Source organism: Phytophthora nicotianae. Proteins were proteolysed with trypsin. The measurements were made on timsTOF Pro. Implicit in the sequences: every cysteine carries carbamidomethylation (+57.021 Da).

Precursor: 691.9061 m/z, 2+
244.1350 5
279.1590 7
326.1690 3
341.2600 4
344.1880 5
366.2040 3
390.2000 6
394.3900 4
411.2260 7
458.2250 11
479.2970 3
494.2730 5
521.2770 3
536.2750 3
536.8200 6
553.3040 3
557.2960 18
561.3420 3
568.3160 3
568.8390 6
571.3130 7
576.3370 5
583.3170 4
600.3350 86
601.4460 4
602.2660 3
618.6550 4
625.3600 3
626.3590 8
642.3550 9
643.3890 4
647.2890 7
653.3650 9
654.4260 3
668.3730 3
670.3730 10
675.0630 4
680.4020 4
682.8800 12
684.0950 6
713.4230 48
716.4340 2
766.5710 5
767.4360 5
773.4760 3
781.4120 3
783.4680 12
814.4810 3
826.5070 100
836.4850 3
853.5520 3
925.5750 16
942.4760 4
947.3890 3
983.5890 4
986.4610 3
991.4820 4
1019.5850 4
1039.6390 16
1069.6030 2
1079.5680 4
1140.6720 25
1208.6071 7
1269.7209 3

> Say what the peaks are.
326.1690 b3-H2O, 344.1880 b3, 390.2000 y3, 458.2250 b4, 557.2960 b5, 583.3170 y5-NH3, 600.3350 y5, 626.3590 y11-H2O^2, 670.3730 b6, 682.8800 precursor-H2O^2, 713.4230 y6, 783.4680 b7, 826.5070 y7, 925.5750 y8, 1140.6720 y10, 1269.7209 y11

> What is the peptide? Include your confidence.
  LETNVLLPLNEK (confidence 0.99)

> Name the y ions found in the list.
y3, y5, y6, y7, y8, y10 and y11.

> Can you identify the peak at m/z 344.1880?
m/z 344.1880 represents b3, namely the first 3 residues (LET), charge 1+.

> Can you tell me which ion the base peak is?
m/z 826.5070 is y7: the last 7 residues (LLPLNEK), charge 1+.

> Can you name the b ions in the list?
b3, b4, b5, b6 and b7.